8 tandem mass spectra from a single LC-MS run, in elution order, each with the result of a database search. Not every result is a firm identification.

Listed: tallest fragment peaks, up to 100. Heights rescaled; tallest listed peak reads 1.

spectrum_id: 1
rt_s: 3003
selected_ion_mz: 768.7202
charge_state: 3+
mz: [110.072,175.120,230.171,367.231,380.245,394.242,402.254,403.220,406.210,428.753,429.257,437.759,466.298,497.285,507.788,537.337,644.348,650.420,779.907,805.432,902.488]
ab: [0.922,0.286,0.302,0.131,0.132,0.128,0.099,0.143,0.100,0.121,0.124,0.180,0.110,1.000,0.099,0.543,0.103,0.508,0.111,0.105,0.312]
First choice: [TMT6plex]-HVALHSASNGTPPAGT[Phospho]PPGAR [0.98]
Identified fragments:
110.07,Imm-H
175.12,y1
230.17,cleaved tag
367.23,b1
394.24,b5^2
403.22,y9-H3PO4^2
428.75,b6-H2O^2
429.26,b6-H2O^2 isotope
437.76,b6^2
466.30,b2
497.29,y5
507.79,b8-H2O^2
537.34,b3
650.42,b4
805.43,y9-H3PO4
902.49,y10-H3PO4

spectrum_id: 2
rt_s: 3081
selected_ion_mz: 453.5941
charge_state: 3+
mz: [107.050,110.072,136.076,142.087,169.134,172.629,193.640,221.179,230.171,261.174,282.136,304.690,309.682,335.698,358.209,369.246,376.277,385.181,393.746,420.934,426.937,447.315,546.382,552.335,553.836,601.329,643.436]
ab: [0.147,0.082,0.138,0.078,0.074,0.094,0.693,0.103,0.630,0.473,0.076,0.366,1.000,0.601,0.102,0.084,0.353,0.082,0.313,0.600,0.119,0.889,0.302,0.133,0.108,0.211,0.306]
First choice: [TMT6plex]-RYS[Phospho]PVAK[TMT6plex] [0.99]
Identified fragments:
136.08,Imm-Y
193.64,b1^2
230.17,cleaved tag
309.68,b3-H3PO4^2
358.21,b4-H3PO4^2
376.28,y1
420.93,prec-H3PO4^3
447.32,y2
546.38,y3
643.44,y4

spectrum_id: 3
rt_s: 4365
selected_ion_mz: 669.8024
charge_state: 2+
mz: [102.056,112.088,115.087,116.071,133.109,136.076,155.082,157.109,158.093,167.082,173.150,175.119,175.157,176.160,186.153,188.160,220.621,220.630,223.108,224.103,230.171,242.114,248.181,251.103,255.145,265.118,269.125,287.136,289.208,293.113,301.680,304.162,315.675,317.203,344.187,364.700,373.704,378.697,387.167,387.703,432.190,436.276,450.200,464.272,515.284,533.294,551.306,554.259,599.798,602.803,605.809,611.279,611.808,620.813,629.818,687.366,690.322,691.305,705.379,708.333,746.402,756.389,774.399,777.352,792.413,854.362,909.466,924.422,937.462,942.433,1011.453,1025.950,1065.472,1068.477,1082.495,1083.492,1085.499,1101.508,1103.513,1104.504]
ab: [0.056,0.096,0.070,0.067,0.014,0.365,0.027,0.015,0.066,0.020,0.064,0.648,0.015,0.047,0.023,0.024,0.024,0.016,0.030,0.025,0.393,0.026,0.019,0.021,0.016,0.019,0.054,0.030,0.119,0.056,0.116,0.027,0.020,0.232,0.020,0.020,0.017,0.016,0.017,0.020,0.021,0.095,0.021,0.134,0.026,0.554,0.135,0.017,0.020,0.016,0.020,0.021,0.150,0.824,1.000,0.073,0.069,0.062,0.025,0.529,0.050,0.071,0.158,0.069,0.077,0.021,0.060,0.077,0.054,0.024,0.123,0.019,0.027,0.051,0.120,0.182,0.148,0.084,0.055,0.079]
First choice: [TMT6plex]-SFS[Phospho]PGSYER [0.99]
Identified fragments:
102.06,Imm-E
112.09,Imm-R-NH3
136.08,Imm-Y
155.08,internal-PG
157.11,y1-H2O
158.09,y1-NH3
175.12,y1
223.11,internal-SY-CO
224.10,internal-PGS-H2O
230.17,cleaved tag
242.11,internal-PGS
251.10,internal-SY
265.12,internal-YE-CO
287.14,y2-NH3
289.21,a1
293.11,internal-YE
304.16,y2
317.20,b1
436.28,a2
450.20,y3-NH3
464.27,b2
533.29,b3-H3PO4
554.26,y4
611.28,y5
620.81,prec-H3PO4^2
687.37,b5-H3PO4
690.32,y6-H2O
691.31,y6-NH3
708.33,y6
774.40,b6-H3PO4
777.35,y7-H3PO4
854.36,b6-H2O
924.42,y8-H3PO4
937.46,b7-H3PO4

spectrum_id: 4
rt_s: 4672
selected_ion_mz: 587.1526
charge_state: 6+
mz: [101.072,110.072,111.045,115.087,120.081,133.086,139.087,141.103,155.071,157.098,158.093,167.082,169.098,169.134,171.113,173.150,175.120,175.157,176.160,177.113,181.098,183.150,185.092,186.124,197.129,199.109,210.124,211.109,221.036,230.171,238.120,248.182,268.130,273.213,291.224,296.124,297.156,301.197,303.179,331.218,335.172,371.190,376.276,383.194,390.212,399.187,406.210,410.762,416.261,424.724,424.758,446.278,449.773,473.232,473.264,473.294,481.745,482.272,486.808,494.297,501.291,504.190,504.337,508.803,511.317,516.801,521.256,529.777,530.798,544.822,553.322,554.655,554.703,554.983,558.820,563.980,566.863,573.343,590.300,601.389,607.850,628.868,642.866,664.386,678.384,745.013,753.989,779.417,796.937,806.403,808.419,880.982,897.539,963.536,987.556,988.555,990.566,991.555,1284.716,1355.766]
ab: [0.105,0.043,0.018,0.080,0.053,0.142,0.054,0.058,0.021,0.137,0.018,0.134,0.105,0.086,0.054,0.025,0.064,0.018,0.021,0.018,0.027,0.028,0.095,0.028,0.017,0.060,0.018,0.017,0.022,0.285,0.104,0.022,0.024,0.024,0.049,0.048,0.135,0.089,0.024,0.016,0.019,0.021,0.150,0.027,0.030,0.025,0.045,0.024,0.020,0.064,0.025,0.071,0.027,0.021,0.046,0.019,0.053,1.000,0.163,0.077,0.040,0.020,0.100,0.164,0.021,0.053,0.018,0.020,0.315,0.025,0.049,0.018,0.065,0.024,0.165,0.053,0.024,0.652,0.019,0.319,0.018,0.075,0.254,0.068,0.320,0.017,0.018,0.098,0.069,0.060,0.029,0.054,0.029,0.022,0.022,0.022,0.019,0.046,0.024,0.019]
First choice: [TMT6plex]-AAEEK[TMT6plex]EPAAPAS[Phospho]PAPSPVPSPTPAQPQK[TMT6plex] [0.85]
Identified fragments:
101.07,Imm-Q
230.17,cleaved tag
273.21,a1
297.16,internal-PAQ
301.20,y3^2
376.28,y1
383.19,internal-PSPT
473.29,a3
494.30,b5^2
501.29,b3
504.19,internal-PAS[Phospho]PA
504.34,y2
558.82,b6^2
601.39,y3
642.87,b8^2
678.38,b9^2
796.94,b12-H3PO4^2
880.98,b14-H3PO4^2
897.54,y6
1284.72,b8
1355.77,b9

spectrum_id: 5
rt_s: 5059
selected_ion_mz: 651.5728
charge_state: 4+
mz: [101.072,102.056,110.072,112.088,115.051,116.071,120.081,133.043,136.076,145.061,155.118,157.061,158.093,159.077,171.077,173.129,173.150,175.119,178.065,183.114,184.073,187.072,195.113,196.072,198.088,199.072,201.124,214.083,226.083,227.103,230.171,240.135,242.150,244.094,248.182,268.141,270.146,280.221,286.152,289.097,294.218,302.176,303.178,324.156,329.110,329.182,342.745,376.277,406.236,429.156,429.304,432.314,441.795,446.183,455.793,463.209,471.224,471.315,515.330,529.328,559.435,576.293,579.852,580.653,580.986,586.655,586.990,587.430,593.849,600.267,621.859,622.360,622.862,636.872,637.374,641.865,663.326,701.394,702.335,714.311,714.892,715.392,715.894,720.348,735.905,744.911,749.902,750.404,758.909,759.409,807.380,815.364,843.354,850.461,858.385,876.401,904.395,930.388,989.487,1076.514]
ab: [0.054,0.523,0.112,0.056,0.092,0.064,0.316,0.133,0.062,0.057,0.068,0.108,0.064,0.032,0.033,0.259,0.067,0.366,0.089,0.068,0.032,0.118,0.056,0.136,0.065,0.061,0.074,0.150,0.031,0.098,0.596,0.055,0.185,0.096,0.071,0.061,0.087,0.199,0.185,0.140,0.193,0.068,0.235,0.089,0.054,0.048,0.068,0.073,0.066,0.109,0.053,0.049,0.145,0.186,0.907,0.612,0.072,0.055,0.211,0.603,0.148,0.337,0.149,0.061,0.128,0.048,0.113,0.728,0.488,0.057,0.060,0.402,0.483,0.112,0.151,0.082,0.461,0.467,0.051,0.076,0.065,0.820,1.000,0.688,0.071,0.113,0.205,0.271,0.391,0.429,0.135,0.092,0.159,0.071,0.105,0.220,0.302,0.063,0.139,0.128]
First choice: [TMT6plex]-K[TMT6plex]PPEFEGGESLS[Phospho]SGSLC[Carbamidomethyl]QR [0.95]
Identified fragments:
101.07,Imm-Q
102.06,Imm-E
112.09,Imm-R-NH3
115.05,internal-GG
120.08,Imm-F
133.04,Imm-C(cam)
145.06,internal-SG
158.09,y1-NH3
159.08,internal-EG-CO
173.13,internal-SL-CO
175.12,y1
183.11,internal-SL-H2O
187.07,internal-EG
195.11,internal-PP
201.12,internal-SL
226.08,internal-EGG-H2O
227.10,internal-PE
230.17,cleaved tag
244.09,internal-EGG
286.15,y2-NH3
289.10,internal-C[Carbamidomethyl]Q
294.22,b1^2
303.18,y2
324.16,internal-PPE
342.75,b2^2
446.18,y3-NH3
455.79,b4^2
463.21,y3
471.22,internal-PPEF
529.33,b5^2
559.44,a1
576.29,y4
587.43,b1
593.85,b6^2
600.27,internal-PPEFE
622.36,b7^2
622.86,b7^2 isotope
641.87,b8-H2O^2
663.33,y5
702.34,y6-H2O
715.39,b9^2
715.89,b9^2 isotope
720.35,y6
749.90,b10-H2O^2
750.40,b10-H2O^2 isotope
758.91,b10^2
759.41,b10^2 isotope
807.38,y7
876.40,y8-H3PO4
989.49,y9-H3PO4
1076.51,y10-H3PO4

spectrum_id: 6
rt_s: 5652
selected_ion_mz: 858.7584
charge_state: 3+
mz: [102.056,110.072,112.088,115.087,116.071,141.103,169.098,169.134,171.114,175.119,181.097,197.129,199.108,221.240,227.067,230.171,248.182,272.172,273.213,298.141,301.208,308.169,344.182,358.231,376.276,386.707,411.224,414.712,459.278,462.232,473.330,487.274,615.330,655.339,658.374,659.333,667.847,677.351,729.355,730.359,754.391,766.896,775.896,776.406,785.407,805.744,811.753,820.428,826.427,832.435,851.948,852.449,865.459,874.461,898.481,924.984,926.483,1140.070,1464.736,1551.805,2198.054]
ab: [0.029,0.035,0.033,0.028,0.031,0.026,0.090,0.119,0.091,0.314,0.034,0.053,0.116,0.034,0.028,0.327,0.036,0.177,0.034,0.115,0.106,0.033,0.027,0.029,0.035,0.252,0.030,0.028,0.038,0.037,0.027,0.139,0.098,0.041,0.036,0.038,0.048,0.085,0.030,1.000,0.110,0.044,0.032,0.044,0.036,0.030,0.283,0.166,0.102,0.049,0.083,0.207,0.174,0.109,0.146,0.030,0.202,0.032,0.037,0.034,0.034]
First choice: [TMT6plex]-AGEQDPVPTPAELTS[Phospho]PGRASER [0.70]; alternatively [TMT6plex]-AGEQDPVPT[Phospho]PAELTSPGRASER [0.10]; alternatively [TMT6plex]-AGEQDPVPTPAELT[Phospho]SPGRASER [0.05]
Identified fragments under the best match:
102.06,Imm-E
112.09,Imm-R-NH3
141.10,internal-PA-CO
169.10,internal-PA
169.13,internal-PV-CO
171.11,internal-PT-CO
175.12,y1
181.10,internal-PT-H2O
197.13,internal-PV
199.11,internal-PT
230.17,cleaved tag
273.21,a1
298.14,internal-PAE
301.21,b1
344.18,internal-ELT
358.23,b2
386.71,y7^2
411.22,internal-PAEL
459.28,a3
462.23,y4
487.27,b3
615.33,b4
730.36,b5
754.39,y7-H2O
775.90,y15-H3PO4^2
898.48,a7
926.48,b7

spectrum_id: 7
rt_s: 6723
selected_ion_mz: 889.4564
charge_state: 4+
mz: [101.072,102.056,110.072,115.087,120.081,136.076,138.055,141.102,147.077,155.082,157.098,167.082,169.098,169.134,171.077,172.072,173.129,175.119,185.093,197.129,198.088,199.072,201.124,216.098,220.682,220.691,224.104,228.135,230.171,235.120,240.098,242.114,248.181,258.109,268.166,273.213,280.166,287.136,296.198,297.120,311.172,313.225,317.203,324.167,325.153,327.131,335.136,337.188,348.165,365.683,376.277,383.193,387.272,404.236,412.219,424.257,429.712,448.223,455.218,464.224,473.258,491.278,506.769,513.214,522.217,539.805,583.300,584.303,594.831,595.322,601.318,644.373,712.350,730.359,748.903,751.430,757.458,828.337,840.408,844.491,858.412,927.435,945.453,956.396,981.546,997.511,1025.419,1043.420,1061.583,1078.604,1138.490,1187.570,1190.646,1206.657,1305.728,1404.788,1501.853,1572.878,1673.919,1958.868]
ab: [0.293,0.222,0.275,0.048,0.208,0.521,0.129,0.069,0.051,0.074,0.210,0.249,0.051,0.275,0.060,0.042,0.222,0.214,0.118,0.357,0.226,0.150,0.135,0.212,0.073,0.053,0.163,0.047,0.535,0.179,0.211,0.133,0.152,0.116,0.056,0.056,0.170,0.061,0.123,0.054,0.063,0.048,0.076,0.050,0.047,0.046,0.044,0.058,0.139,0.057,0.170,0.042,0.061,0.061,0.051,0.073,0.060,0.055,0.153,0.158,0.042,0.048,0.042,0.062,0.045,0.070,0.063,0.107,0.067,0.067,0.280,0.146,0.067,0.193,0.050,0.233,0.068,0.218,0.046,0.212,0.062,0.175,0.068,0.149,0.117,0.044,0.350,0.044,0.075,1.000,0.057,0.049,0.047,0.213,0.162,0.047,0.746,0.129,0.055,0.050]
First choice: [TMT6plex]-SSS[Phospho]QEQSLEQGPSLNTAPVVQPHSIQELVR [0.95]
Identified fragments:
101.07,Imm-Q
102.06,Imm-E
110.07,Imm-H
141.10,internal-AP-CO
155.08,internal-GP
157.10,internal-PS-CO
167.08,internal-PS-H2O
169.10,internal-AP
169.13,internal-PV-CO
173.13,internal-SL-CO
175.12,y1
185.09,internal-PS
197.13,internal-PV
198.09,internal-QS-H2O
201.12,internal-SL
216.10,internal-QS
224.10,internal-GPS-H2O
228.14,internal-LN
230.17,cleaved tag
235.12,internal-PH
240.10,internal-QE-H2O
242.11,internal-GPS
258.11,internal-QE
268.17,internal-APV
287.14,internal-NTA
296.20,internal-PVV
317.20,b1
387.27,y3
404.24,b2
412.22,internal-PSLN
424.26,internal-PVVQ
473.26,b3-H3PO4
491.28,y8^2
539.81,y9^2
584.30,internal-PSLNTA
594.83,y10-H2O^2
595.32,y10-NH3^2
601.32,b4-H3PO4
644.37,y5
730.36,b5-H3PO4
751.43,y13^2
757.46,y6
828.34,b5
844.49,y7
858.41,b6-H3PO4
945.45,b7-H3PO4
956.40,b6
981.55,y8
1025.42,b7-H2O
1043.42,b7
1061.58,y9-NH3
1078.60,y9
1138.49,b8-H2O
1187.57,b9-H3PO4
1206.66,y10
1305.73,y11
1404.79,y12
1501.85,y13
1572.88,y14

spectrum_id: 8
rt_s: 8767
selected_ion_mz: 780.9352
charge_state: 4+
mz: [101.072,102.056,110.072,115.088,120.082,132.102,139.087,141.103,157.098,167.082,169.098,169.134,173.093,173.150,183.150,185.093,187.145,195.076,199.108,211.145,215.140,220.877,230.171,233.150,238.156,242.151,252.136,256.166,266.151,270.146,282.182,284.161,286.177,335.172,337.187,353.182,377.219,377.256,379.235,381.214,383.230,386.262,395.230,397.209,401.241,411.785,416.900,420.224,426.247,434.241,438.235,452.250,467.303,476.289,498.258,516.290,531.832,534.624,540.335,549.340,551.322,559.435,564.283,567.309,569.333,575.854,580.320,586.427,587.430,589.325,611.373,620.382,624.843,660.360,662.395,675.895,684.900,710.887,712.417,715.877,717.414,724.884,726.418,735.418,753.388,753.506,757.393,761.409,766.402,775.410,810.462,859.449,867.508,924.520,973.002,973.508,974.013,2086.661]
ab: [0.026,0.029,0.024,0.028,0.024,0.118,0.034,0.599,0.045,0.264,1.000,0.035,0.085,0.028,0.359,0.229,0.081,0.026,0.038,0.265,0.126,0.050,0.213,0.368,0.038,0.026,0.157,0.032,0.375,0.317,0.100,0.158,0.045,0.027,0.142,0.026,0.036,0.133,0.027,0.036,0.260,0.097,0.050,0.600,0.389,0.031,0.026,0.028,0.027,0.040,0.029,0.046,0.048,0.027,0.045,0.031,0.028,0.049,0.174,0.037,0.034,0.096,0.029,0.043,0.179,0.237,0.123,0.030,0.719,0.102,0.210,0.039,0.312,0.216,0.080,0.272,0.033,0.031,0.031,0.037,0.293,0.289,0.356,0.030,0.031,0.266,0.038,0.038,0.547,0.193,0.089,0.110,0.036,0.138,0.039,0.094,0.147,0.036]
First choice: [TMT6plex]-K[TMT6plex]PS[Phospho]PTQAAETPALDLPLPSVPAPATL [0.95]
Identified fragments:
101.07,Imm-Q
102.06,Imm-E
132.10,y1
141.10,internal-PA-CO
157.10,internal-PS-CO
167.08,internal-PS-H2O
169.10,internal-PA
173.09,internal-AT
183.15,internal-LP-CO
185.09,internal-PS
199.11,internal-PT
211.15,internal-LP
215.14,y2-H2O
230.17,cleaved tag
233.15,y2
252.14,internal-TPA-H2O
266.15,internal-PAP
270.15,internal-TPA
282.18,internal-PAL
284.16,internal-PSV
286.18,y3-H2O
337.19,internal-PAPA
377.26,b3-H3PO4^2
381.21,internal-PSVP
383.23,y4-H2O
395.23,internal-PLPS
397.21,internal-PALD
401.24,y4
426.25,b3^2
438.24,internal-PAPAT
452.25,internal-PSVPA
516.29,b5-H2O^2
540.34,b6-H3PO4^2
551.32,y6-H2O
559.44,a1
569.33,y6
575.85,b7-H3PO4^2
580.32,b6-H2O^2
587.43,b1
589.33,b6^2
611.37,b8-H3PO4^2
624.84,b7^2
660.36,b8^2
675.90,b9-H3PO4^2
715.88,b9-H2O^2
724.88,b9^2
726.42,b10-H3PO4^2
753.51,b3-H3PO4
766.40,b10-H2O^2
775.41,b10^2
810.46,b12-H3PO4^2
859.45,b12^2
924.52,b14-H3PO4^2
973.51,b14^2
974.01,b14^2 isotope

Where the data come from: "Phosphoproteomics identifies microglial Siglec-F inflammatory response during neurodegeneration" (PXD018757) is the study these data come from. Sample: Mus musculus. Experimental condition: method: TMT labelled, phosphopeptide enrichment, LC-MS/MS. Digestion protease: trypsin. Peptide fragmentation: HCD.